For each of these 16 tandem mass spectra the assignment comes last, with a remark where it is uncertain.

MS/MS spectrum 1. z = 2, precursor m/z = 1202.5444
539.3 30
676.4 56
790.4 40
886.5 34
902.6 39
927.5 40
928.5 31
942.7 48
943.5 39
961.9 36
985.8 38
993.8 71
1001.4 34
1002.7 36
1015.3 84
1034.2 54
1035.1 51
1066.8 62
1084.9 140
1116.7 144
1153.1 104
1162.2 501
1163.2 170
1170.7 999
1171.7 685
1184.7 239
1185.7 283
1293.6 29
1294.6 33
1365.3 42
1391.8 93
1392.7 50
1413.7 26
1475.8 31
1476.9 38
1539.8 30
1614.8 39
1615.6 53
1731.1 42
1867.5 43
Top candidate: GDVFTC[+57.0215]SVM[+15.9949]HE[+14.0157]ALHNHYTQK
How sure: 40%
Measured neutral mass: 2403.074 Da
Fragment annotation:
539.3 30 y4
676.4 56 y5
790.4 40 y6
886.5 34 ?
902.6 39 ?
927.5 40 y7
928.5 31 ?
942.7 48 ?
943.5 39 ?
961.9 36 ?
985.8 38 ?
993.8 71 y16(2+)
1001.4 34 ?
1002.7 36 ?
1015.3 84 b17(2+)
1034.2 54 ?
1035.1 51 ?
1066.8 62 ?
1084.9 140 ?
1116.7 144 y18(2+)
1153.1 104 ?
1162.2 501 ?
1163.2 170 ?
1170.7 999 ?
1171.7 685 ?
1184.7 239 ?
1185.7 283 ?
1293.6 29 b11
1294.6 33 ?
1365.3 42 ?
1391.8 93 y11
1392.7 50 y11 M+1
1413.7 26 ?
1475.8 31 ?
1476.9 38 ?
1539.8 30 ?
1614.8 39 b14
1615.6 53 ?
1731.1 42 ?
1867.5 43 ?

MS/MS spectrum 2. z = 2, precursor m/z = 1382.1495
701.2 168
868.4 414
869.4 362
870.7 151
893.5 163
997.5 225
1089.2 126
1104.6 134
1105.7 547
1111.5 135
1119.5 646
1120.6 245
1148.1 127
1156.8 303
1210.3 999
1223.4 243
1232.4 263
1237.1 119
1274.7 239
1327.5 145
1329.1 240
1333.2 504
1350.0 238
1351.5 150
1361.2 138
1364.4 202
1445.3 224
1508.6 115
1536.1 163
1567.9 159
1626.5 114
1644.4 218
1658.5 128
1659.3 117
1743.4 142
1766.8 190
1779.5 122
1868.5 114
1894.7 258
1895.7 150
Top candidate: SQEPLPDDDEEFELPEFVE[+14.0157]PFLK
How sure: 30%
Measured neutral mass: 2762.284 Da
Fragment annotation:
701.2 168 ?
868.4 414 ?
869.4 362 ?
870.7 151 ?
893.5 163 y7
997.5 225 b9
1089.2 126 ?
1104.6 134 ?
1105.7 547 ?
1111.5 135 ?
1119.5 646 y9
1120.6 245 y9 M+1
1148.1 127 ?
1156.8 303 ?
1210.3 999 y20(2+)
1223.4 243 ?
1232.4 263 y10
1237.1 119 ?
1274.7 239 y21(2+)
1327.5 145 ?
1329.1 240 ?
1333.2 504 ?
1350.0 238 ?
1351.5 150 ?
1361.2 138 ?
1364.4 202 ?
1445.3 224 ?
1508.6 115 y12
1536.1 163 ?
1567.9 159 ?
1626.5 114 ?
1644.4 218 b14
1658.5 128 ?
1659.3 117 ?
1743.4 142 ?
1766.8 190 y14
1779.5 122 ?
1868.5 114 ?
1894.7 258 ?
1895.7 150 ?

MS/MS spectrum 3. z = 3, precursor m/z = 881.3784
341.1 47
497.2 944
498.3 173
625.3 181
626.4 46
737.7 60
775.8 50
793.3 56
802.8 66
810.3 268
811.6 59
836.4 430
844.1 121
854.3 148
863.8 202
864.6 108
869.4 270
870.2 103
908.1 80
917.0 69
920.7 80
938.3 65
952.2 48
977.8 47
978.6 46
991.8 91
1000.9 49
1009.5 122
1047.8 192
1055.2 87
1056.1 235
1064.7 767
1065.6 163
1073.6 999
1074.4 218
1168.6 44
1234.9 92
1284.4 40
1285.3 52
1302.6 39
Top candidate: E[+14.0157]DGNEEDKENQGDETQGQQPPQR
How sure: 10%
Alternative assignments: EDGNE[+14.0157]EDKENQGDETQGQQPPQR (10%); EDGNEE[+14.0157]DKENQGDETQGQQPPQR (10%)
Measured neutral mass: 2641.113 Da
Fragment annotation (best match):
341.1 47 ?
497.2 944 y4
498.3 173 y4 M+1
625.3 181 y5
626.4 46 y5 M+1
737.7 60 b13(2+)
775.8 50 ?
793.3 56 ?
802.8 66 ?
810.3 268 y7
811.6 59 ?
836.4 430 ?
844.1 121 b15-H2O(2+) or b15-NH3(2+)
854.3 148 ?
863.8 202 ?
864.6 108 ?
869.4 270 ?
870.2 103 ?
908.1 80 ?
917.0 69 b16(2+)
920.7 80 y16(2+)
938.3 65 y8
952.2 48 ?
977.8 47 y17(2+)
978.6 46 ?
991.8 91 ?
1000.9 49 ?
1009.5 122 b18(2+)
1047.8 192 ?
1055.2 87 ?
1056.1 235 ?
1064.7 767 b19-H2O(2+) or b19-NH3(2+)
1065.6 163 ?
1073.6 999 b19(2+)
1074.4 218 ?
1168.6 44 y10
1234.9 92 b22(2+)
1284.4 40 b11-H2O
1285.3 52 b11-NH3
1302.6 39 b11

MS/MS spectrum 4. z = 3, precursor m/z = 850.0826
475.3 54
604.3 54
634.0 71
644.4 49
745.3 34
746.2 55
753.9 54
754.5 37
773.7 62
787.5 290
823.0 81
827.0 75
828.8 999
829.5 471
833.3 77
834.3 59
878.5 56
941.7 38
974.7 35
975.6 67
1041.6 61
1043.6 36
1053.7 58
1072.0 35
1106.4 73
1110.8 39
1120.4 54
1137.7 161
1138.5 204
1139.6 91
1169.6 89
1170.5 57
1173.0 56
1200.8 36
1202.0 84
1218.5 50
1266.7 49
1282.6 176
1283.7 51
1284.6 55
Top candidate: SRAEAESM[+15.9949]YQIKYEELQ[+0.9840]SLAGK
How sure: 95%
Protein match: Keratin, type II cytoskeletal 8 (KRT8, P05787) | Protein's organism: Homo sapiens | Measured neutral mass: 2547.226 Da | Residues the ladder does not order: S1-E6, S7-M8, E14-L16, S18-L19
Fragment annotation:
475.3 54 y5
604.3 54 y6
634.0 71 y11(2+)
644.4 49 b6
745.3 34 ?
746.2 55 ?
753.9 54 ?
754.5 37 y13(2+)
773.7 62 ?
787.5 290 b13(2+)
823.0 81 ?
827.0 75 ?
828.8 999 ?
829.5 471 y8-NH3
833.3 77 ?
834.3 59 ?
878.5 56 b8
941.7 38 ?
974.7 35 ?
975.6 67 y9
1041.6 61 b9
1043.6 36 ?
1053.7 58 ?
1072.0 35 b18-H2O(2+)
1106.4 73 ?
1110.8 39 ?
1120.4 54 ?
1137.7 161 b19(2+)
1138.5 204 y10
1139.6 91 y10 M+1
1169.6 89 b10
1170.5 57 b10 M+1
1173.0 56 b20(2+)
1200.8 36 ?
1202.0 84 b21(2+)
1218.5 50 ?
1266.7 49 y11
1282.6 176 b11
1283.7 51 b11 M+1
1284.6 55 ?

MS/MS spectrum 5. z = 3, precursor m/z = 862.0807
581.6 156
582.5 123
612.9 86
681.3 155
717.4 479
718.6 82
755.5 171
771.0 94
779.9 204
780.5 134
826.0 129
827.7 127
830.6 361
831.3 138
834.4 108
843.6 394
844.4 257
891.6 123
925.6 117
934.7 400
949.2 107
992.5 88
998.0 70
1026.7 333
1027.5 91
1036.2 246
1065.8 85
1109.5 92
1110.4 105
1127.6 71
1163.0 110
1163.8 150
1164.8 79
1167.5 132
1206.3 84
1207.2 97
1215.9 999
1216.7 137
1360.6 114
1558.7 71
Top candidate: GPPDFSSDE[+14.0157]EREPTPVLGSGAAAAGR
How sure: 40%
Alternative assignments: GPPDFSSDEE[+14.0157]REPTPVLGSGAAAAGR (40%); GPPDFSSDEERE[+14.0157]PTPVLGSGAAAAGR (5%)
Protein match: Lamina-associated polypeptide 2, isoform alpha (TMPO, P42166) | Protein's organism: Homo sapiens | Measured neutral mass: 2583.220 Da
Fragment annotation (best match):
581.6 156 ?
582.5 123 ?
612.9 86 y14(2+)
681.3 155 b12(2+)
717.4 479 y9
718.6 82 y9 M+1
755.5 171 y16(2+)
771.0 94 b14-H2O(2+)
779.9 204 b14(2+)
780.5 134 ?
826.0 129 ?
827.7 127 ?
830.6 361 y10
831.3 138 ?
834.4 108 ?
843.6 394 ?
844.4 257 ?
891.6 123 y18(2+)
925.6 117 b17-H2O(2+)
934.7 400 b17(2+)
949.2 107 y19(2+)
992.5 88 y20(2+)
998.0 70 ?
1026.7 333 y12
1027.5 91 y12 M+1
1036.2 246 y21(2+)
1065.8 85 ?
1109.5 92 y22(2+)
1110.4 105 ?
1127.6 71 y13
1163.0 110 ?
1163.8 150 ?
1164.8 79 ?
1167.5 132 y23(2+)
1206.3 84 ?
1207.2 97 ?
1215.9 999 y24(2+)
1216.7 137 ?
1360.6 114 b12
1558.7 71 b14

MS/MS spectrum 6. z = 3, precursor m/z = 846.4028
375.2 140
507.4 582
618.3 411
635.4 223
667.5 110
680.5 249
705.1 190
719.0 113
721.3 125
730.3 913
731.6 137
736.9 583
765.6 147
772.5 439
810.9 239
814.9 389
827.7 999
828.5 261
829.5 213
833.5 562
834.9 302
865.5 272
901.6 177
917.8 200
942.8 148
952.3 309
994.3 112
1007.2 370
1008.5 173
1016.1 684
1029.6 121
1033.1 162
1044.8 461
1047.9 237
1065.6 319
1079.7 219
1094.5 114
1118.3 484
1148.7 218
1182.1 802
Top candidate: LQEDKE[+14.0157]QM[+15.9949]AQQLAEETQGFQR
How sure: 25%
Alternative assignments: LQE[+14.0157]DKEQM[+15.9949]AQQLAEETQGFQR (25%); LQEDKEQM[+15.9949]AQQLAE[+14.0157]ETQGFQR (20%); LQED[+14.0157]KEQM[+15.9949]AQQLAEETQGFQR (10%)
Measured neutral mass: 2536.187 Da
Fragment annotation (best match):
375.2 140 ?
507.4 582 y4
618.3 411 y5-NH3
635.4 223 y5
667.5 110 ?
680.5 249 b11(2+)
705.1 190 ?
719.0 113 ?
721.3 125 ?
730.3 913 ?
731.6 137 ?
736.9 583 b12(2+)
765.6 147 ?
772.5 439 b13(2+)
810.9 239 ?
814.9 389 ?
827.7 999 ?
828.5 261 ?
829.5 213 ?
833.5 562 ?
834.9 302 ?
865.5 272 y7
901.6 177 b15(2+)
917.8 200 ?
942.8 148 ?
952.3 309 b16(2+)
994.3 112 ?
1007.2 370 b17-H2O(2+)
1008.5 173 ?
1016.1 684 b17(2+)
1029.6 121 ?
1033.1 162 ?
1044.8 461 b18(2+)
1047.9 237 ?
1065.6 319 y9
1079.7 219 ?
1094.5 114 ?
1118.3 484 b19(2+)
1148.7 218 y19(2+)
1182.1 802 b20(2+)

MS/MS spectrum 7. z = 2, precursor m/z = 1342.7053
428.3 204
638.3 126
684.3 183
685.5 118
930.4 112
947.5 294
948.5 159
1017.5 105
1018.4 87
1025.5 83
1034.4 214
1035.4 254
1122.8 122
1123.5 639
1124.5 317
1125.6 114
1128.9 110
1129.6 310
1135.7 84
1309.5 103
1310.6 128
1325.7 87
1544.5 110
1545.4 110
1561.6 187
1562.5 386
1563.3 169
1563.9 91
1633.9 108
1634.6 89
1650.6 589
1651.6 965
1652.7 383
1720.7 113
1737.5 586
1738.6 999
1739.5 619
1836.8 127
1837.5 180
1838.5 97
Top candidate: GGGAGQPLPLVSPPFSVPVQN[+0.9840]GAQPPSK
How sure: 75%
Measured neutral mass: 2683.396 Da
Fragment annotation:
428.3 204 y4
638.3 126 b8
684.3 183 y7
685.5 118 ?
930.4 112 b11-NH3
947.5 294 b11
948.5 159 b11 M+1
1017.5 105 b12-NH3
1018.4 87 ?
1025.5 83 ?
1034.4 214 b12
1035.4 254 ?
1122.8 122 ?
1123.5 639 y11
1124.5 317 y11 M+1
1125.6 114 ?
1128.9 110 y22(2+)
1129.6 310 ?
1135.7 84 ?
1309.5 103 y13
1310.6 128 ?
1325.7 87 ?
1544.5 110 ?
1545.4 110 ?
1561.6 187 b17
1562.5 386 ?
1563.3 169 ?
1563.9 91 ?
1633.9 108 ?
1634.6 89 ?
1650.6 589 y16
1651.6 965 ?
1652.7 383 ?
1720.7 113 y17-NH3
1737.5 586 y17
1738.6 999 ?
1739.5 619 ?
1836.8 127 y18
1837.5 180 ?
1838.5 97 ?

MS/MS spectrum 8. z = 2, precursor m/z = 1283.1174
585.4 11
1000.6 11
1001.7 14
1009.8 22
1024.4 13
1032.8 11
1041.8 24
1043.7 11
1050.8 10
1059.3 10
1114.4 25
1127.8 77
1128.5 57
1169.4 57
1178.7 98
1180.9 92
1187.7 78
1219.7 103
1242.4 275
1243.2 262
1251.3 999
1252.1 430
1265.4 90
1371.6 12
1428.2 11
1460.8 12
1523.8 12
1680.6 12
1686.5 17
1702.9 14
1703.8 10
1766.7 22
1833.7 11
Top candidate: not identified
Measured neutral mass: 2564.220 Da

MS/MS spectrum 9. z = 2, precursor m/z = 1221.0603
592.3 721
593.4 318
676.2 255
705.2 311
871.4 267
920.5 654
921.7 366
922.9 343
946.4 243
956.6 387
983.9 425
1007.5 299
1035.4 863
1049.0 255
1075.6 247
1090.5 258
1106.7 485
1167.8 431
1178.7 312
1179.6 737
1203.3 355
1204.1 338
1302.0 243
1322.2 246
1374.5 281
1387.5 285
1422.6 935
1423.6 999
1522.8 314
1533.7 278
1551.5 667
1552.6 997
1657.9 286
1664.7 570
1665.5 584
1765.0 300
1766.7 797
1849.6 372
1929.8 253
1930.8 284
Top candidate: VLGENYTLEDEE[+14.0157]DSQIC[+57.0215]TVGR
How sure: 35%
Measured neutral mass: 2440.106 Da
Fragment annotation:
592.3 721 y5
593.4 318 y5 M+1
676.2 255 b6
705.2 311 y6
871.4 267 ?
920.5 654 y8
921.7 366 y8 M+1
922.9 343 ?
946.4 243 ?
956.6 387 ?
983.9 425 ?
1007.5 299 ?
1035.4 863 y9
1049.0 255 ?
1075.6 247 ?
1090.5 258 ?
1106.7 485 ?
1167.8 431 ?
1178.7 312 y10
1179.6 737 ?
1203.3 355 ?
1204.1 338 ?
1302.0 243 ?
1322.2 246 ?
1374.5 281 ?
1387.5 285 ?
1422.6 935 y12
1423.6 999 y12 M+1
1522.8 314 ?
1533.7 278 y13-H2O
1551.5 667 y13
1552.6 997 ?
1657.9 286 ?
1664.7 570 y14
1665.5 584 y14 M+1
1765.0 300 ?
1766.7 797 ?
1849.6 372 b16
1929.8 253 ?
1930.8 284 ?

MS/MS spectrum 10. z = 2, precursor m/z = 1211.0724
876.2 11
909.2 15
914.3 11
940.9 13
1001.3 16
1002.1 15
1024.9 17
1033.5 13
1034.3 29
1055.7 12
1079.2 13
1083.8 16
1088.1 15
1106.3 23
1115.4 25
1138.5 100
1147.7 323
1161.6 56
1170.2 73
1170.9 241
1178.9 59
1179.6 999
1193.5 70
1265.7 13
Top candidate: LLEGEESRLESGMQNM[+31.9898]SIHTK
How sure: 20%
Alternative assignments: LLEGEESRLESGM[+31.9898]QNMSIHTK (15%)
Measured neutral mass: 2420.130 Da
Fragment annotation (best match):
876.2 11 ?
909.2 15 ?
914.3 11 ?
940.9 13 ?
1001.3 16 ?
1002.1 15 ?
1024.9 17 ?
1033.5 13 ?
1034.3 29 ?
1055.7 12 ?
1079.2 13 ?
1083.8 16 ?
1088.1 15 ?
1106.3 23 ?
1115.4 25 ?
1138.5 100 b20(2+) or b10-H2O
1147.7 323 ?
1161.6 56 y10-NH3
1170.2 73 ?
1170.9 241 ?
1178.9 59 ?
1179.6 999 ?
1193.5 70 ?
1265.7 13 ?

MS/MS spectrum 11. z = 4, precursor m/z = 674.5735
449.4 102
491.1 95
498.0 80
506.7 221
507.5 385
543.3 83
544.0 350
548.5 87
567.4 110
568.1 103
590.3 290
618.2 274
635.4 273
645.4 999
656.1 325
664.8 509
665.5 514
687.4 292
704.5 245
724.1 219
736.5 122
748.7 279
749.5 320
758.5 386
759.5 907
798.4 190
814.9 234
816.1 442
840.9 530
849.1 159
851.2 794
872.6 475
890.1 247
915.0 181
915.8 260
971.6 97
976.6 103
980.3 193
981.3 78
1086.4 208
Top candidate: RLQEDKEQM[+31.9898]AQQLAEETQGFQR
How sure: 80%
Measured neutral mass: 2694.265 Da
Fragment annotation:
449.4 102 ?
491.1 95 ?
498.0 80 y8(2+)
506.7 221 ?
507.5 385 y4
543.3 83 ?
544.0 350 ?
548.5 87 ?
567.4 110 ?
568.1 103 b14(3+)
590.3 290 ?
618.2 274 ?
635.4 273 y5
645.4 999 ?
656.1 325 ?
664.8 509 ?
665.5 514 ?
687.4 292 ?
704.5 245 ?
724.1 219 ?
736.5 122 y6
748.7 279 ?
749.5 320 b19(3+)
758.5 386 ?
759.5 907 b12(2+)
798.4 190 ?
814.9 234 ?
816.1 442 b13(2+)
840.9 530 ?
849.1 159 ?
851.2 794 b14(2+)
872.6 475 ?
890.1 247 y15-H2O(2+)
915.0 181 ?
915.8 260 b15(2+)
971.6 97 b16-H2O(2+)
976.6 103 ?
980.3 193 b16(2+)
981.3 78 ?
1086.4 208 ?

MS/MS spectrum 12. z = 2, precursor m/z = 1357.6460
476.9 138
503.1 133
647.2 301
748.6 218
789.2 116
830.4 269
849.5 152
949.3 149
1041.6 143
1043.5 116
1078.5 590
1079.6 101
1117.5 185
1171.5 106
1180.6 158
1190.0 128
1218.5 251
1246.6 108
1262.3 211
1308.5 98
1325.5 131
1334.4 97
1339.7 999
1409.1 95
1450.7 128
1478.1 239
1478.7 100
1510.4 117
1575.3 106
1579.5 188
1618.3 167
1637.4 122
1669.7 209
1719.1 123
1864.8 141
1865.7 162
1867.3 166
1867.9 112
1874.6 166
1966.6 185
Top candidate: [+26.0157]-YFPDVTVTWEVDGTTQTTGIENSK
How sure: 35%
Measured neutral mass: 2713.277 Da
Fragment annotation:
476.9 138 y4
503.1 133 ?
647.2 301 y6
748.6 218 ?
789.2 116 ?
830.4 269 b7-H2O
849.5 152 y8
949.3 149 b8
1041.6 143 ?
1043.5 116 ?
1078.5 590 y10
1079.6 101 y10 M+1
1117.5 185 b9-H2O
1171.5 106 ?
1180.6 158 y22-H2O(2+)
1190.0 128 ?
1218.5 251 y12-H2O
1246.6 108 b10-H2O
1262.3 211 ?
1308.5 98 ?
1325.5 131 ?
1334.4 97 ?
1339.7 999 ?
1409.1 95 ?
1450.7 128 y14
1478.1 239 ?
1478.7 100 b12
1510.4 117 ?
1575.3 106 ?
1579.5 188 y15
1618.3 167 ?
1637.4 122 ?
1669.7 209 ?
1719.1 123 ?
1864.8 141 ?
1865.7 162 ?
1867.3 166 ?
1867.9 112 ?
1874.6 166 ?
1966.6 185 b17

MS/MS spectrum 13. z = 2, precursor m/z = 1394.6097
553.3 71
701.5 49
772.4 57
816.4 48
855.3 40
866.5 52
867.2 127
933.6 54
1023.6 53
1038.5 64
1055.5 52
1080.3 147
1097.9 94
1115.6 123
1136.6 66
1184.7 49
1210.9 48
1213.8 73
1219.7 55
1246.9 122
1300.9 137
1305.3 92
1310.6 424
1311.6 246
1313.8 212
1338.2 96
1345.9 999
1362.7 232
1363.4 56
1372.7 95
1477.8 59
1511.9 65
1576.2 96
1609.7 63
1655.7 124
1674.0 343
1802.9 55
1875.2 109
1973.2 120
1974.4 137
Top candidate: TSVLGGGEDGIEPVS[+79.9663]PPEGM[+15.9949]TEPGHSR
How sure: 65%
Alternative assignments: TSVLGGGEDGIEPVS[+79.9663]PPEGMTEP[+15.9949]GHSR (15%); TSVLGGGEDGIEPVS[+79.9663]PP[+15.9949]EGMTEPGHSR (5%)
Protein match: Nuclear receptor corepressor 2 (NCOR2, Q9Y618) | Protein's organism: Homo sapiens | Measured neutral mass: 2787.205 Da
Fragment annotation (best match):
553.3 71 y5
701.5 49 b8
772.4 57 ?
816.4 48 b9
855.3 40 b10-H2O
866.5 52 ?
867.2 127 ?
933.6 54 ?
1023.6 53 ?
1038.5 64 ?
1055.5 52 ?
1080.3 147 ?
1097.9 94 ?
1115.6 123 b12
1136.6 66 ?
1184.7 49 a13
1210.9 48 ?
1213.8 73 y11
1219.7 55 ?
1246.9 122 ?
1300.9 137 y25(2+)
1305.3 92 ?
1310.6 424 y12
1311.6 246 ?
1313.8 212 ?
1338.2 96 ?
1345.9 999 precursor-H3PO4(2+)
1362.7 232 ?
1363.4 56 ?
1372.7 95 ?
1477.8 59 b16-H3PO4
1511.9 65 ?
1576.2 96 ?
1609.7 63 ?
1655.7 124 y15-H2O
1674.0 343 y15
1802.9 55 y16
1875.2 109 ?
1973.2 120 ?
1974.4 137 ?

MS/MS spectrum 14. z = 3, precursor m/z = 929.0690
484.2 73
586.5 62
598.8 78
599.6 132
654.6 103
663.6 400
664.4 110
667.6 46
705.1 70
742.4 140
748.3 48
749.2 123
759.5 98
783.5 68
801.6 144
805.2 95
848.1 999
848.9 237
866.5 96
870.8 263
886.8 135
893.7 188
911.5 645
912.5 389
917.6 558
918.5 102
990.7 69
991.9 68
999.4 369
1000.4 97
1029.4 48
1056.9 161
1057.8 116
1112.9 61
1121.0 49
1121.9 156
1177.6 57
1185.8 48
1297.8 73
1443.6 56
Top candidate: EDGNEEDKENQGDETQGQQPPQ[+0.9840]RR
How sure: 35%
Alternative assignments: EDGNEEDKENQGDETQGQ[+0.9840]QPPQRR (20%); EDGNEEDKENQGDETQGQQ[+0.9840]PPQRR (20%); EDGNEEDKENQGDETQ[+0.9840]GQQPPQRR (10%)
Protein match: Y-box-binding protein 1 (YBX1, P67809) | Protein's organism: Homo sapiens | Measured neutral mass: 2784.185 Da
Fragment annotation (best match):
484.2 73 y8(2+)
586.5 62 ?
598.8 78 y10(2+)
599.6 132 ?
654.6 103 ?
663.6 400 y11(2+)
664.4 110 ?
667.6 46 ?
705.1 70 ?
742.4 140 ?
748.3 48 ?
749.2 123 y13(2+)
759.5 98 ?
783.5 68 ?
801.6 144 ?
805.2 95 ?
848.1 999 y22(3+)
848.9 237 ?
866.5 96 ?
870.8 263 y15(2+)
886.8 135 ?
893.7 188 ?
911.5 645 ?
912.5 389 ?
917.6 558 b8
918.5 102 b8 M+1
990.7 69 ?
991.9 68 ?
999.4 369 y17(2+)
1000.4 97 ?
1029.4 48 b9-NH3
1056.9 161 y18(2+)
1057.8 116 ?
1112.9 61 ?
1121.0 49 y19(2+)
1121.9 156 ?
1177.6 57 ?
1185.8 48 y20(2+)
1297.8 73 ?
1443.6 56 b13-NH3

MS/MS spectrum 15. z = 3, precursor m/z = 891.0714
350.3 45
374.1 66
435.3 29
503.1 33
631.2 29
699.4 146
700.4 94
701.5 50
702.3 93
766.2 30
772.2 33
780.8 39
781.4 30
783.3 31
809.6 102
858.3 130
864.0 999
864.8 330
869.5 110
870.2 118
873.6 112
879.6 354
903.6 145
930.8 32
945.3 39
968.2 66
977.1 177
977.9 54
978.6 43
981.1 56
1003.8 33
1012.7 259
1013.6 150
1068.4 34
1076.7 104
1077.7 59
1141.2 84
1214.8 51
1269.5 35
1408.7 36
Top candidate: QDM[+31.9898]EQAMTSSEM[+15.9949]ANSLGLPALKDR
How sure: 25%
Alternative assignments: QDMEQAM[+31.9898]TSSEM[+15.9949]ANSLGLPALKDR (10%)
Measured neutral mass: 2670.192 Da
Fragment annotation (best match):
350.3 45 y6(2+)
374.1 66 ?
435.3 29 y8(2+)
503.1 33 ?
631.2 29 ?
699.4 146 y6
700.4 94 ?
701.5 50 ?
702.3 93 ?
766.2 30 y14(2+)
772.2 33 ?
780.8 39 ?
781.4 30 ?
783.3 31 ?
809.6 102 y15(2+)
858.3 130 ?
864.0 999 ?
864.8 330 ?
869.5 110 y8
870.2 118 ?
873.6 112 ?
879.6 354 ?
903.6 145 y17(2+)
930.8 32 ?
945.3 39 ?
968.2 66 ?
977.1 177 ?
977.9 54 ?
978.6 43 ?
981.1 56 ?
1003.8 33 ?
1012.7 259 ?
1013.6 150 ?
1068.4 34 y20(2+)
1076.7 104 ?
1077.7 59 ?
1141.2 84 b10
1214.8 51 y22(2+)
1269.5 35 ?
1408.7 36 ?

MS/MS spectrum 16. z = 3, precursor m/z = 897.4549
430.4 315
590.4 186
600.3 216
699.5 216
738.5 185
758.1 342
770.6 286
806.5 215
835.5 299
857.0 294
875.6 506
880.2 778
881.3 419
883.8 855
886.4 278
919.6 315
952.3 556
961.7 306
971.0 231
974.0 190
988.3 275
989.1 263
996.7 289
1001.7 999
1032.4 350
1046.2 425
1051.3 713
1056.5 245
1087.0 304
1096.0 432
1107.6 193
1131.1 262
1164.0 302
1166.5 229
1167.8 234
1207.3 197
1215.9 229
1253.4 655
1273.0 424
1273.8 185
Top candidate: NAM[+31.9898]QIVGFM[+15.9949]DHEAESVLAVVAAVLK
How sure: 75%
Alternative assignments: NAM[+31.9898]QIVGFMDH[+15.9949]EAESVLAVVAAVLK (10%)
Protein match: Unconventional myosin-Ib (MYO1B, O43795) | Protein's organism: Homo sapiens | Measured neutral mass: 2689.343 Da
Fragment annotation (best match):
430.4 315 y4
590.4 186 b5
600.3 216 ?
699.5 216 y7
738.5 185 ?
758.1 342 ?
770.6 286 y8
806.5 215 ?
835.5 299 ?
857.0 294 ?
875.6 506 ?
880.2 778 ?
881.3 419 ?
883.8 855 y9
886.4 278 ?
919.6 315 ?
952.3 556 ?
961.7 306 ?
971.0 231 ?
974.0 190 ?
988.3 275 ?
989.1 263 ?
996.7 289 b18(2+)
1001.7 999 y19(2+)
1032.4 350 ?
1046.2 425 b19(2+)
1051.3 713 y20(2+)
1056.5 245 ?
1087.0 304 ?
1096.0 432 b20(2+)
1107.6 193 y21(2+)
1131.1 262 b21(2+)
1164.0 302 ?
1166.5 229 b22(2+)
1167.8 234 ?
1207.3 197 b23-H2O(2+)
1215.9 229 ?
1253.4 655 y23(2+)
1273.0 424 b24(2+)
1273.8 185 ?

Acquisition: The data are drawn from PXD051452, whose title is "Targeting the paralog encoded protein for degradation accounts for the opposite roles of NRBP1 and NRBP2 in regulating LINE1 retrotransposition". Species: Homo sapiens. The study asks how the paralogous pseudokinases NRBP1 and NRBP2 regulate LINE1 retrotransposition. Endogenous NRBP1/2 was immunoprecipitated from MCF-7 cells with an antibody recognising both proteins and compared with a normal rabbit IgG control, in three replicates, to define the interactome. The digesting enzyme was trypsin. Fragments were measured at unit resolution, so match them within 0.5 m/z.